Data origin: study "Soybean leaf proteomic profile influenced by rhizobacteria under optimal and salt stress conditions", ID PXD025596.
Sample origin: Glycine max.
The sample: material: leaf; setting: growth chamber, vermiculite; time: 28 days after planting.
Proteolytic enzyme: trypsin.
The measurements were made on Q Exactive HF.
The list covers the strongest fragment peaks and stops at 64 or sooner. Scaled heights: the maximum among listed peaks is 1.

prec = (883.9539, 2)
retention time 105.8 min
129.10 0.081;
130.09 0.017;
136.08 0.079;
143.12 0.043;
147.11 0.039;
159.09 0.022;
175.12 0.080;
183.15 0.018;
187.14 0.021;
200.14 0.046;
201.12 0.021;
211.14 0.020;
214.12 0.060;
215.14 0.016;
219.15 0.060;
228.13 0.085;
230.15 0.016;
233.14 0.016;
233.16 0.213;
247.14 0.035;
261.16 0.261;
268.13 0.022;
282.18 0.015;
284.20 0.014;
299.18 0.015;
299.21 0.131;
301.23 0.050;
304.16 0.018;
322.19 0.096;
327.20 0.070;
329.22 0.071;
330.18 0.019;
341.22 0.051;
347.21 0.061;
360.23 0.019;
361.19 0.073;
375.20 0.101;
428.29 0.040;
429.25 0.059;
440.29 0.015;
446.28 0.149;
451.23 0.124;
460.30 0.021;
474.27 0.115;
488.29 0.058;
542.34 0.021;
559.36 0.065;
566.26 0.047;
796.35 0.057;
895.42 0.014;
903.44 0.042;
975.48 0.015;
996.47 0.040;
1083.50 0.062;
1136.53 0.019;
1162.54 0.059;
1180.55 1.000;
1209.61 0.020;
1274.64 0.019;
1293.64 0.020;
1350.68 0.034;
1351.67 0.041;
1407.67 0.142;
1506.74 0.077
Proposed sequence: IFVGGIPSTVTEDEFR, almost certain, 99%
Molecular formula: C80H123N19O26
Monoisotopic mass: 1765.8887 Da
Precursor error: +2.6 ppm
Explained intensity: 68%
Cleavages seen: 12 of 15
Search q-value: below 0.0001
Precursor neutral mass: 1765.893 Da
Order not shown by the fragments: I1-F2, T11-E12
Peak identities: y1 175.12 | internal IP-CO 183.15 | internal TV 201.12 | internal IP 211.14 | internal VGG 214.12 | internal FV-CO 219.15 | internal GGI 228.13 | a2 233.16 | internal FV 247.14 | b2 261.16 | internal FVG 304.16 | y2 322.19 | internal VGGI 327.20 | b3 360.23 | internal FVGG 361.19 | a5 446.28 | y3 451.23 | b5 474.27 | y4 566.26 | y6 796.35 | y7 895.42 | y8 996.47 | y9 1083.50 | y10-H2O 1162.54 | y10 1180.55 | y11 1293.64 | y13 1407.67 | y14 1506.74